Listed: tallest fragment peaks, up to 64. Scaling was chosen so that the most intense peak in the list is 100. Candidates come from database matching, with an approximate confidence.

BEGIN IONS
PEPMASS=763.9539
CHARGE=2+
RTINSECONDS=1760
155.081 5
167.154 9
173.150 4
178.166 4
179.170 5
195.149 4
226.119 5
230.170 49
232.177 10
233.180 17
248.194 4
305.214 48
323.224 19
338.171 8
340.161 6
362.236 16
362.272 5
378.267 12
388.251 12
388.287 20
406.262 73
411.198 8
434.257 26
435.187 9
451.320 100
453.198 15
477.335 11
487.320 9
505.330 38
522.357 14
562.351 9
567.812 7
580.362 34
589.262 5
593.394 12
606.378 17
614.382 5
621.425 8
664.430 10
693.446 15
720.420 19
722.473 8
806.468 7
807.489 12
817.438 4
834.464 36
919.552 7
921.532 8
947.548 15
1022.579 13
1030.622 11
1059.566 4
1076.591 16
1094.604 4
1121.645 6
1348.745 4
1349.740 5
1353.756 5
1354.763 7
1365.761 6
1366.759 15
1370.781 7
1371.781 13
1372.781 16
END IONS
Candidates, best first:
  [TMTpro]-TVTNNLEK[TMTpro] | 0.99
Theoretical neutral mass: 1525.8961 Da; Bonds covered: 7 of 7
Identified fragments: cleaved tag 305.21; a_1 378.27; b_1 406.26; y_1 451.32; a_2 477.34; b_2-H2O 487.32; b_2 505.33; y_2-H2O 562.35; y_2 580.36; b_3 606.38; y_3 693.45; b_4 720.42; a_5 806.47; y_4 807.49; b_5-NH3 817.44; b_5 834.46; a_6 919.55; y_5 921.53; b_6 947.55; y_6 1022.58; b_7-NH3 1059.57; b_7 1076.59; y_7 1121.65

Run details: The sample comes from Rattus norvegicus. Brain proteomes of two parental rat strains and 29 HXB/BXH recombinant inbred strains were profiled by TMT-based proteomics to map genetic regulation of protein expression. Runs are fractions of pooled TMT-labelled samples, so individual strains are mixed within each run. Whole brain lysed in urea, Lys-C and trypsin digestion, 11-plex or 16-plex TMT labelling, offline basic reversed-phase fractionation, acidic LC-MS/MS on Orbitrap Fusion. Recorded for this sample: material: whole brain. The protease used was trypsin. Which instrument and fragmentation? Orbitrap Fusion and HCD.